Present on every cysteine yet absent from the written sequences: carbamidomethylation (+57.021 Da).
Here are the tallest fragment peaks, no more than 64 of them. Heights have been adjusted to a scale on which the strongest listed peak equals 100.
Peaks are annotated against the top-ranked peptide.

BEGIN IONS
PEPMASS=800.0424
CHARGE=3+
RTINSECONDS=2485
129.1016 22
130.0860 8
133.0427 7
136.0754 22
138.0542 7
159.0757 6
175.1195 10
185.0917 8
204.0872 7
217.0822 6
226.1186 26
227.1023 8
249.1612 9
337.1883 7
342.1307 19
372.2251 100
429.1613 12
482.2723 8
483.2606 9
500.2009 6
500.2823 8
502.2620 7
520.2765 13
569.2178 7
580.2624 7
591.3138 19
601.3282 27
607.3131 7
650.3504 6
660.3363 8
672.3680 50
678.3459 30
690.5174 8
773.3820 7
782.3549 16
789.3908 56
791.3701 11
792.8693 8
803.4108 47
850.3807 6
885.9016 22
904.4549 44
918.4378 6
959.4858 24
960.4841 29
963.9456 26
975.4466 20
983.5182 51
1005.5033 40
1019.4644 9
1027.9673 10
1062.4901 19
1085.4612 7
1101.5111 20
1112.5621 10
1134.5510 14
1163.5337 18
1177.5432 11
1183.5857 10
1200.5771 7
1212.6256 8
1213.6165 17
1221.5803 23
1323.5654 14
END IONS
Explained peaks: 372.2251: y3, 500.2823: y4, 601.3282: y5, 672.3680: y6, 803.4108: y7, 1005.5033: y9, 1134.5510: y10, 1221.5803: y11, 520.2765: b4, 591.3138: b5, 678.3459: b6, 1019.4644: b9, 1177.5432: b11, 129.1016: y1-H2O, 130.0860: y1-NH3, 482.2723: y4-H2O, 483.2606: y4-NH3, 502.2620: b4-H2O, 660.3363: b6-H2O, 580.2624: b11-H2O²⁺, 650.3504: a6, 159.0757: internal AS, 185.0917: internal SP, 217.0822: internal SE, 226.1186: internal QP, 227.1023: internal PE, 342.1307: internal PED, 429.1613: internal SPED, 500.2009: internal PEDSA, 136.0754: immonium Y
ID: YDKLASPEDSASETTMATQPQK (99%)
PTMs: none
Elemental formula: C100H160N26O40S
Precursor error: +2.0 ppm
Intensity explained: 52%
Source protein: GAP45 (TGME49_223940, S8GEQ1)
Location: 158-179
Organism: Toxoplasma gondii

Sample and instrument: The sample analysed here came from Toxoplasma gondii ME49. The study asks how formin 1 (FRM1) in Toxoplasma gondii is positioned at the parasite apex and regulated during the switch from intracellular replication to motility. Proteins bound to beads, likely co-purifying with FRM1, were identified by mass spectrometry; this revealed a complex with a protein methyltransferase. Experimental condition: strain: ME49; extract: in-gel tryptic digest. The sample was digested using trypsin. MS/MS acquired on Orbitrap Eclipse.